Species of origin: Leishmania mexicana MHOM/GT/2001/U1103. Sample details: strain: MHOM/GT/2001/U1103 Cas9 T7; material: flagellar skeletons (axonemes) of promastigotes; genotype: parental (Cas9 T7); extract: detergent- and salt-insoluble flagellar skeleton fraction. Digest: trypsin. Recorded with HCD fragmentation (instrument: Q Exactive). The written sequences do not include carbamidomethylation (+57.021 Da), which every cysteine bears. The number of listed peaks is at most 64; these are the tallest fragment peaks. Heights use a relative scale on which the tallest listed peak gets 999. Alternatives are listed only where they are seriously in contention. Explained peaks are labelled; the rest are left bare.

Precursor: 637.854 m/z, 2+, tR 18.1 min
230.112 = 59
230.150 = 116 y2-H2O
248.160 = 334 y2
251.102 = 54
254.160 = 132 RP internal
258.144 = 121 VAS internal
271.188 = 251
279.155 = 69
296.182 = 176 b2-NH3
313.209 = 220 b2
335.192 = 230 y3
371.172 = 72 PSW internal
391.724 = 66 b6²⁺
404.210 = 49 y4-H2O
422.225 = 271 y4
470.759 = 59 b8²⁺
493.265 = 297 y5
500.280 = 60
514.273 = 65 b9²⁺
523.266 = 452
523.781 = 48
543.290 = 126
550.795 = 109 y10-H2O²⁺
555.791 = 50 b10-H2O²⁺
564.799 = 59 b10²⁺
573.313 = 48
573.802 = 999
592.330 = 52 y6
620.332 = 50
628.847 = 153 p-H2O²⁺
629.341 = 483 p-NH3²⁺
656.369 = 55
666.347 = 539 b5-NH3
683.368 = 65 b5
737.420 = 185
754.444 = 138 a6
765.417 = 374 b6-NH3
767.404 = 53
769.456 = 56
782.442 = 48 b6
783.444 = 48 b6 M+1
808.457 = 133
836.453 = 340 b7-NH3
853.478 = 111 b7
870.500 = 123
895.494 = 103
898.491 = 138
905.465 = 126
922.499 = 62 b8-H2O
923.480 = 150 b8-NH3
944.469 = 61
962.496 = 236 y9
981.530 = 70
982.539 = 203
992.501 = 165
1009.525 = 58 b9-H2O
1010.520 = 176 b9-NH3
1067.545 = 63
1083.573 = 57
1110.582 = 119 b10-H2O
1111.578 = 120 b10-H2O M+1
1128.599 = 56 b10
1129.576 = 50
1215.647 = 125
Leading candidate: RRPSWVASSTK
Assignment confidence: high, 99%
Modified residues: none; Formula: C55H91N19O16; Monoisotopic mass: 1273.6891 Da; Intensity explained: 59%; Bonds covered: 7 of 10; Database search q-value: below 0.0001; Protein match: C2 domain-containing protein (LMXM_14_1440, E9APZ2); Location: 887-897; Taxon: Leishmania mexicana; Order not shown by the fragments: P3-W5